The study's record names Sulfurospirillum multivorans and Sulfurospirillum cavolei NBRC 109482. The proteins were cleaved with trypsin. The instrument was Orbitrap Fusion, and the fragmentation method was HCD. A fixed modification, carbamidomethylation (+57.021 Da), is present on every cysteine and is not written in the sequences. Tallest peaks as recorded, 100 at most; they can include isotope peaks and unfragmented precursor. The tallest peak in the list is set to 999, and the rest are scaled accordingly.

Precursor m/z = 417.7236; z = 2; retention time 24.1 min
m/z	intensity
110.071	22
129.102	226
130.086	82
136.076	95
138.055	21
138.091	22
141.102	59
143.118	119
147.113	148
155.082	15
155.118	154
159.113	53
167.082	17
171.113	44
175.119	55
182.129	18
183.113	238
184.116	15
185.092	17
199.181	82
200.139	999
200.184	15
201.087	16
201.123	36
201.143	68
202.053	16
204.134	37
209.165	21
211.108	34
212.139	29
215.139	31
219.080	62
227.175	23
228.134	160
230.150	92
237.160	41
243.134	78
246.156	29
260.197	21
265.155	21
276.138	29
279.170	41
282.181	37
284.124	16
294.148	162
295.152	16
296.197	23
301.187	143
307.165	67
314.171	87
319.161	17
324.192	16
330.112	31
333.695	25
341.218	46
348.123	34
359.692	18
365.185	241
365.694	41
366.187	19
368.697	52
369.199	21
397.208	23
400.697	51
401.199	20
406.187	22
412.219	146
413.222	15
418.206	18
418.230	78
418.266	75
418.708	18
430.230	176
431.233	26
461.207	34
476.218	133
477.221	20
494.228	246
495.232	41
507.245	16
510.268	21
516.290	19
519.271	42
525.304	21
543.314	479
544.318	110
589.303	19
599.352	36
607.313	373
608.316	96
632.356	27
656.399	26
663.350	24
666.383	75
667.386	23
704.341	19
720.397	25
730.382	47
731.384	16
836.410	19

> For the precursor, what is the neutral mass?
M = (m/z − 1.00728) × 2 = 833.433 Da.

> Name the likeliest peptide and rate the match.
NLLEAM(ox)K (confidence 99%)

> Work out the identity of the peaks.
129.102,y1-H2O
130.086,y1-NH3
147.113,y1
199.181,int(LL-CO)
200.139,a2
200.184,int(LL-CO) isotope
201.087,int(EA)
211.108,b2-NH3
215.139,int(LE-CO)
219.080,int(AM(ox))
227.175,int(LL)
228.134,b2
230.150,y2-CH4SO
243.134,int(LE)
276.138,y2-H2O
294.148,y2
295.152,y2 isotope
301.187,y3-CH4SO
314.171,int(LEA)
324.192,b3-NH3
330.112,int(EAM(ox)-H2O)
341.218,b3
348.123,int(EAM(ox))
365.185,y3
366.187,y3 isotope
430.230,y4-CH4SO
431.233,y4-CH4SO isotope
461.207,int(LEAM(ox))
476.218,y4-H2O
477.221,y4-H2O isotope
494.228,y4
495.232,y4 isotope
543.314,y5-CH4SO
544.318,y5-CH4SO isotope
589.303,y5-H2O
607.313,y5
608.316,y5 isotope
656.399,y6-CH4SO
720.397,y6

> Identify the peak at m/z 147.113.
m/z: 147.113 | Ion: y1 | Description: the last residue (K), charge 1+

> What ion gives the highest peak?
The peak at m/z 200.139 comes from a2, that is, the first 2 residues (NL), charge 1+, minus CO.